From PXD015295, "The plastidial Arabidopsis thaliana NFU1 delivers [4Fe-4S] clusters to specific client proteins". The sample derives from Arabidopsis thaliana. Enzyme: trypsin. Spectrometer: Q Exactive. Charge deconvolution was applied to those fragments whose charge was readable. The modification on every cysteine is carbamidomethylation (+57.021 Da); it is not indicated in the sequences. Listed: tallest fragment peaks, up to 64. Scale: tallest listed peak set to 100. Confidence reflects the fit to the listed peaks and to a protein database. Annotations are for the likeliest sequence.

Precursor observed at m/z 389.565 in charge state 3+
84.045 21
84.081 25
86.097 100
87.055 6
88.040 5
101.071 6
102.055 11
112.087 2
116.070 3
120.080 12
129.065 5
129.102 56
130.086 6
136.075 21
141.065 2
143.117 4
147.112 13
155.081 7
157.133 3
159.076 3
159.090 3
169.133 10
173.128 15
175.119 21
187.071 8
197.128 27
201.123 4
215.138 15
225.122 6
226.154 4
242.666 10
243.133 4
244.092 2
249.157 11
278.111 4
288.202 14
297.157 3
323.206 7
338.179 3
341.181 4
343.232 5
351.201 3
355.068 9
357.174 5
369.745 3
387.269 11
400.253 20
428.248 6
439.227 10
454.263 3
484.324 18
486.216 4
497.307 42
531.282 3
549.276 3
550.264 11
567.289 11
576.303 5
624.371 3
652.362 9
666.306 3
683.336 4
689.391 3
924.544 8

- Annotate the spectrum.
    147.112 y1
  343.232 y3
  400.253 y4
  497.307 y5
  249.157 y5²⁺
  369.745 y7²⁺
  924.544 y9
  243.133 b2
  129.102 y1-H2O
  130.086 y1-NH3
  454.263 y9-NH3²⁺
  225.122 b2-H2O
  652.362 b6-H2O
  102.055 a1
  215.138 a2
  351.201 int(PGPV)
  428.248 int(LGEK)
  84.045 imm(E-H2O)
  84.081 imm(K-NH3)
  86.097 imm(L/I)

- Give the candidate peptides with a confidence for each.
  1. ELGEKIPGPVK (prob. 99%)

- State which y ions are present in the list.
  y1, y3, y4, y5, y7 and y9.

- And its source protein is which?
  Heat shock 70 kDa protein 7, chloroplastic (HSP70-7, Q9LTX9), residues 623 to 633 (shared; other genes: 2).

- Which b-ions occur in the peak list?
  b2.